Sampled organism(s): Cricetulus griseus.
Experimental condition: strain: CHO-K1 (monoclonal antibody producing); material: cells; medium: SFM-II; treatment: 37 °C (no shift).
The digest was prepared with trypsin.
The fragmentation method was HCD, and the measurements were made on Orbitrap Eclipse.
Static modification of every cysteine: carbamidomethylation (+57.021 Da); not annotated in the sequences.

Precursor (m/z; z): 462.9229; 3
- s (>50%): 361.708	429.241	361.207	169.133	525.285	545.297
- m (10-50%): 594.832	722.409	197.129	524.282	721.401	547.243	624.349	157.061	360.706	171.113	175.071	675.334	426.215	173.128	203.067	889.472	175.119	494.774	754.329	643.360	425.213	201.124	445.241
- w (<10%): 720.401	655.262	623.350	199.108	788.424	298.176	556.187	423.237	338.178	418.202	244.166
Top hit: TPVTVTLKENER [0.99]
Modified residues: none | Molecular formula: C59H103N17O21 | Mass error: -3.3 ppm | Cleavages seen: 10 of 11 | Residues whose order the peaks leave open: N10-E11
Fragment matches: 175.12 -> y1, 418.20 -> y3, 547.24 -> y4, 675.33 -> y5, 338.18 -> y5^2, 788.42 -> y6, 889.47 -> y7, 445.24 -> y7^2, 494.77 -> y8^2, 545.30 -> y9^2, 594.83 -> y10^2, 643.36 -> y11^2, 429.24 -> y11^3, 199.11 -> b2, 298.18 -> b3, 171.11 -> a2
Further peaks fit a co-eluting peptide: SDPVVSYR (2+), giving 203.07 -> b2, 425.21 -> y3, 524.28 -> y4, 623.35 -> y5, 720.40 -> y6